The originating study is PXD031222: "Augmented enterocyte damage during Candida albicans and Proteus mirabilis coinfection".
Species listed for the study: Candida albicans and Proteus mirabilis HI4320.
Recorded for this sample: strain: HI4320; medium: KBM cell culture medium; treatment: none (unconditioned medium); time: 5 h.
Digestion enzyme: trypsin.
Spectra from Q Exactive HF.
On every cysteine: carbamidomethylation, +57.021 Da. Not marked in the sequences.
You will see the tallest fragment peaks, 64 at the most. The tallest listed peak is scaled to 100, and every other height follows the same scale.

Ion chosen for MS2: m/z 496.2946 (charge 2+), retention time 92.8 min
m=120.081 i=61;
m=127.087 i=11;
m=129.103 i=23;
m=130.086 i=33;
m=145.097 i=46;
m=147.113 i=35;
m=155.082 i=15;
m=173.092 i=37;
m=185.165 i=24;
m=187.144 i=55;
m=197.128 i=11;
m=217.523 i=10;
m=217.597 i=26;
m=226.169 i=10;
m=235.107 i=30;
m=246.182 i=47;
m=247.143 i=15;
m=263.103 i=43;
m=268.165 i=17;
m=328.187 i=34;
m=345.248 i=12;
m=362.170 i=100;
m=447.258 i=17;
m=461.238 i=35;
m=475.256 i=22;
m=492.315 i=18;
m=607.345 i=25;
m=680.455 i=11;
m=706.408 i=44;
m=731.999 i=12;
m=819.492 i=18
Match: ATLVDFVVK - 99%
Molecular formula: C47H78N10O13; Error: -0.3 ppm; Intensity explained: 79%; Bond coverage: 7 of 8; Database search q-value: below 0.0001; Protein: Long-chain-fatty-acid--CoA ligase (fadD, B4EVV3); Location: 161-169; Neutral mass: 990.575 Da; Order not fixed by the main ion series: A1-T2
What each peak is: imm(F) (120.081), y1-H2O (129.103), y1-NH3 (130.086), a2 (145.097), y1 (147.113), b2-H2O (155.082), b2 (173.092), internal DF-CO (235.107), y2 (246.182), internal FV (247.143), internal DF (263.103), b3-H2O (268.165), internal LVD (328.187), y3 (345.248), internal VDF (362.170), internal VDFV (461.238), internal LVDF (475.256), y4 (492.315), y5 (607.345), y6 (706.408), y7 (819.492)